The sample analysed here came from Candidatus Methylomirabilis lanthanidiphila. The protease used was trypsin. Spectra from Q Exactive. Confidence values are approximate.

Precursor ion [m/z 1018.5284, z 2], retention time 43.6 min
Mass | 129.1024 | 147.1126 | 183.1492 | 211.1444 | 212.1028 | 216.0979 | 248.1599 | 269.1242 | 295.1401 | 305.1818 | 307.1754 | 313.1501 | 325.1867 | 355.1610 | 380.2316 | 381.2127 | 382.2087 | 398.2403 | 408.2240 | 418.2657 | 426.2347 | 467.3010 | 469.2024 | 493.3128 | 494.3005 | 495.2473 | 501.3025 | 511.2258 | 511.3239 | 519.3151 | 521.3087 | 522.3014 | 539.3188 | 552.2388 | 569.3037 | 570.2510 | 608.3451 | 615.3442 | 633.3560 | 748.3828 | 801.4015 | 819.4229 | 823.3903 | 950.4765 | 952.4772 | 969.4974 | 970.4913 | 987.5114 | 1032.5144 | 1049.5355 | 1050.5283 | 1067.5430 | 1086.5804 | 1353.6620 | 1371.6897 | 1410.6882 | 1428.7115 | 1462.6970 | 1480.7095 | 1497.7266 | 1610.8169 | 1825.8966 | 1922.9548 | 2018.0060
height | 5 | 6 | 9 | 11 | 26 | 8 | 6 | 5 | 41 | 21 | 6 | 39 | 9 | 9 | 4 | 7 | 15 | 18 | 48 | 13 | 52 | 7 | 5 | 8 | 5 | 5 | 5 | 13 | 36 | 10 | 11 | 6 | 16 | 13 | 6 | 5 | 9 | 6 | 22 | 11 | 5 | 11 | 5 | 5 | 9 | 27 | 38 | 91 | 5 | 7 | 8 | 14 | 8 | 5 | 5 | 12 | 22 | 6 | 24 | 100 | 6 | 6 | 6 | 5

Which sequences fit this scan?
1. LPNTLS[-18.0106]GGGGNVPAADNTLGTK [90%]

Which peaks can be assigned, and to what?
  147.11 y1
  248.16 y2
  305.18 y3
  418.27 y4
  519.32 y5
  633.36 y6
  748.38 y7
  819.42 y8
  987.51 y10
  1086.58 y11
  1371.69 y15
  1428.71 y16
  1497.73 y17
  1610.82 y18
  1825.90 y20
  1922.95 y21
  211.14 b2
  325.19 b3
  426.23 b4
  539.32 b5
  608.35 b6
  950.48 b11
  1049.54 b12
  129.10 y1-H2O
  501.30 y5-H2O
  615.34 y6-H2O
  969.50 y10-H2O
  970.49 y10-NH3
  1410.69 y16-H2O
  1480.71 y17-NH3
  307.18 b3-H2O
  408.22 b4-H2O
  521.31 b5-H2O
  1032.51 b12-NH3
  183.15 a2
  398.24 a4
  511.32 a5
  212.10 PN internal
  216.10 NT internal
  295.14 PNT-H2O internal
  313.15 PNT internal
  355.16 PAAD internal
  382.21 NVPA internal
  469.20 PAADN internal
  570.25 PAADNT internal

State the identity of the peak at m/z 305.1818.
Identity of m/z 305.1818: y3 - the last 3 residues (GTK), charge 1+.

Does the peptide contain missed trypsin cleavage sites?
The peptide contains none.

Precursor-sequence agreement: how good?
The deviation from the calculated m/z of 1018.5240 is +4.3 ppm.